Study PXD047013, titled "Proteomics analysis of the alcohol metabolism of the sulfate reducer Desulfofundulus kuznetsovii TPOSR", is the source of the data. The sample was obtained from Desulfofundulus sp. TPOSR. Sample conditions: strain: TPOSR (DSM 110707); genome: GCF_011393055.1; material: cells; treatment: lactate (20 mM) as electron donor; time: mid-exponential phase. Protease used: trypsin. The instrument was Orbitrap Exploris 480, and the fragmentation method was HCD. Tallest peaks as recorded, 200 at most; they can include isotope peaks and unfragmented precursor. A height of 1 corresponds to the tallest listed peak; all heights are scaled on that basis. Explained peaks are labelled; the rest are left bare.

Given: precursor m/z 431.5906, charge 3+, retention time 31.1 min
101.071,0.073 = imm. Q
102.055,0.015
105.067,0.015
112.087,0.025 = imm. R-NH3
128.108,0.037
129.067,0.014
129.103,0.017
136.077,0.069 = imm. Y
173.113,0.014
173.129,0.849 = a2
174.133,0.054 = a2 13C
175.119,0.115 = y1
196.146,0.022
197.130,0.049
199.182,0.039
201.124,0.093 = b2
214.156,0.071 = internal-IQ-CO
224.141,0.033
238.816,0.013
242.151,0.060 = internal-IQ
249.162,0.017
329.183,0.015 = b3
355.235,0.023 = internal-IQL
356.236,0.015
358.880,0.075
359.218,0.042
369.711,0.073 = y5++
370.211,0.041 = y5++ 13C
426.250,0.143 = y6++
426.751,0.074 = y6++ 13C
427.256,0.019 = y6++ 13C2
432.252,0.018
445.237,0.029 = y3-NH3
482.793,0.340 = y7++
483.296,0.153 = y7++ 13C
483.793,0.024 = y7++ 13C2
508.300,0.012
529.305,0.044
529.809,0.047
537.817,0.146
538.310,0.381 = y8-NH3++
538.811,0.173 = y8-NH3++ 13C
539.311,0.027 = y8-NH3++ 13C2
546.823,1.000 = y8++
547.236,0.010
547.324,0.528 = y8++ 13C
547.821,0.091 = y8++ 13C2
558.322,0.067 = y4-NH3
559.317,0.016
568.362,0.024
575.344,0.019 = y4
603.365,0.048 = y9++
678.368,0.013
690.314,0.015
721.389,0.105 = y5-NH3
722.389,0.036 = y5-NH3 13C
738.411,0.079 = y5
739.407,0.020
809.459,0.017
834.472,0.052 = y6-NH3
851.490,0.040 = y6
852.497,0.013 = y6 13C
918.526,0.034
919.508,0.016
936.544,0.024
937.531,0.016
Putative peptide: SIQLIYLMRR
Certainty: almost certain
Modified residues: none
Monoisotopic mass: 1291.7435 Da
From protein: Methylenetetrahydrofolate reductase (SAMN02745219_00964, A0A1M6DLP4)
Peptide ends: one end was not made by the enzyme